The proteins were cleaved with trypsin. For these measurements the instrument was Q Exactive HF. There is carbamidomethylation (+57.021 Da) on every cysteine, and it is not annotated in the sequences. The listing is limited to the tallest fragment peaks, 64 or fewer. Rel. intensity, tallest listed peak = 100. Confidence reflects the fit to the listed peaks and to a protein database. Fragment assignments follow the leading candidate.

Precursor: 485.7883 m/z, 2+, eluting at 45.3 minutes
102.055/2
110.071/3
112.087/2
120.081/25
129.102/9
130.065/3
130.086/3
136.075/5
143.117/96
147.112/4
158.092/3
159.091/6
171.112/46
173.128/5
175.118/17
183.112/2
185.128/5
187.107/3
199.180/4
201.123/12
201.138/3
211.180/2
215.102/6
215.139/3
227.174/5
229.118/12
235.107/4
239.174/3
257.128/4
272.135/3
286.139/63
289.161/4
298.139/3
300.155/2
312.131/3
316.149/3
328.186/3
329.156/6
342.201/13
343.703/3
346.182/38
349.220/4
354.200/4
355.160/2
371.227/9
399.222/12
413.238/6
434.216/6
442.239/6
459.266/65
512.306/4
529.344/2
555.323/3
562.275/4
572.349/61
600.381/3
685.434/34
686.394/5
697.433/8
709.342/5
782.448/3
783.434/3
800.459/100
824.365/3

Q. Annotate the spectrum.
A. 143.12 int(LG-CO) | 459.27 y5 | 286.14 b3 | 572.35 y6 | 171.11 int(LG) | 346.18 y4 | 685.43 y7 | 175.12 y1 | 201.12 a2 | 399.22 b4 | 229.12 b2 | 371.23 a4 | 442.24 y5-NH3 | 329.16 y4-NH3 | 227.17 int(II) | 199.18 int(II-CO) | 512.31 b5 | 289.16 y3 | 272.14 y3-NH3 | 158.09 y1-NH3 | 555.32 y6-NH3 | 112.09 immonium R-NH3

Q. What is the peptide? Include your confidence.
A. DLGIIIGGGR - near certain, 99%

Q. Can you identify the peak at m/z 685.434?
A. Assignment for m/z 685.434: y7, i.e. the last 7 residues (IIIGGGR), charge 1+.

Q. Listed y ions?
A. y1, y3, y4, y5, y6 and y7.